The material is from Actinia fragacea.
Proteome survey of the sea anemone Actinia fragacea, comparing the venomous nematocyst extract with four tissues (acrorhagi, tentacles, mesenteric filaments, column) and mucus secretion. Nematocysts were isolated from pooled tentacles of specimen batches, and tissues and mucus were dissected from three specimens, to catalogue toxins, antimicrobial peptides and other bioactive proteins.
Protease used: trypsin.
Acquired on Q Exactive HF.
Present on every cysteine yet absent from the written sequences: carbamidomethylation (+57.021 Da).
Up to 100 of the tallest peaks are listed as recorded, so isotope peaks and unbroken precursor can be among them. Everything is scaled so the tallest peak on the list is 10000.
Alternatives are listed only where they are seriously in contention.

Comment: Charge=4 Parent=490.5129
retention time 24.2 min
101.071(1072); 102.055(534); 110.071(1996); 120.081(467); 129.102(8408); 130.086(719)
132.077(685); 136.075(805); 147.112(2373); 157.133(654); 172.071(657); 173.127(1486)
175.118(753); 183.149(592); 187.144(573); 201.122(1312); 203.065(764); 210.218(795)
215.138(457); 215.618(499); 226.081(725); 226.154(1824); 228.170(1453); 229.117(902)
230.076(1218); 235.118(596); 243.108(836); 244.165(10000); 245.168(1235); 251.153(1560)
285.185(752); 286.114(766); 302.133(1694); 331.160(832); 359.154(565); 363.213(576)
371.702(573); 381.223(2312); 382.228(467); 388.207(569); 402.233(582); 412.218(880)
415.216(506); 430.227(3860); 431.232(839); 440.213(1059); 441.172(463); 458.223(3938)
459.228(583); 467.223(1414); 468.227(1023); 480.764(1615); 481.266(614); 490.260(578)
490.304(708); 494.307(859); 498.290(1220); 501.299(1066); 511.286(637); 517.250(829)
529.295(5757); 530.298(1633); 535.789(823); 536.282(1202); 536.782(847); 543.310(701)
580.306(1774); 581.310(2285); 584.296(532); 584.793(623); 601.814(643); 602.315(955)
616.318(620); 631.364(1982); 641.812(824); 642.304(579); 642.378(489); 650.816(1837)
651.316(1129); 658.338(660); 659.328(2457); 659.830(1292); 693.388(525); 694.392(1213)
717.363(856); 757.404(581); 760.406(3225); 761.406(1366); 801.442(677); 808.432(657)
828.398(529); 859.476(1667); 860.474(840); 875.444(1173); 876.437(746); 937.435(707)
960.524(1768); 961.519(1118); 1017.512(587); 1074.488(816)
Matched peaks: 147.112 [y(1)], 244.165 [y(2)], 381.223 [y(3)], 494.307 [y(4)], 631.364 [y(5)], 760.406 [y(6)], 859.476 [y(7)], 960.524 [y(8)], 480.764 [y(8)++], 601.814 [y(10)++], 659.328 [y(11)++], 228.170 [b(2)], 430.227 [b(4)], 215.618 [b(4)++], 529.295 [b(5)], 642.378 [b(6)], 757.404 [b(7)], 129.102 [y(1)-H2O], 130.086 [y(1)-NH3], 226.154 [y(2)-H2O], 363.213 [y(3)-H2O], 371.702 [y(6)-H2O++], 535.789 [y(9)-H2O++], 536.282 [y(9)-NH3++], 650.816 [y(11)-NH3++], 412.218 [b(4)-H2O], 511.286 [b(5)-H2O], 402.233 [a(4)], 501.299 [a(5)], 173.127 [int TV-CO], 201.122 [int TV], 203.065 [int SD], 229.117 [int LD], 230.076 [int DN], 235.118 [int HP], 243.108 [int NQ], 302.133 [int SDV], 331.160 [int KSD], 388.207 [int HLH], 415.216 [int SDVL], 458.223 [int QTVE], 467.223 [int TVEH], 517.250 [int EHLH], 101.071 [imm Q], 102.055 [imm E], 110.071 [imm H], 245.168 [y(2) 13C], 382.228 [y(3) 13C], 431.232 [b(4) 13C], 459.228 [int QTVE 13C], 481.266 [y(8)++ 13C], 530.298 [b(5) 13C], 536.782 [y(9)-NH3++ 13C], 602.315 [y(10)++ 13C], 651.316 [y(11)-NH3++ 13C], 659.830 [y(11)++ 13C], 761.406 [y(6) 13C], 860.474 [y(7) 13C], 961.519 [y(8) 13C]
Proposed sequence: VKSDVLDNQTVEHLHPK
ID confidence: confident, 99%
Modifications: none; Chemical formula: C85H139N25O28; Intensity explained: 74%; Measured neutral mass: 1958.022 Da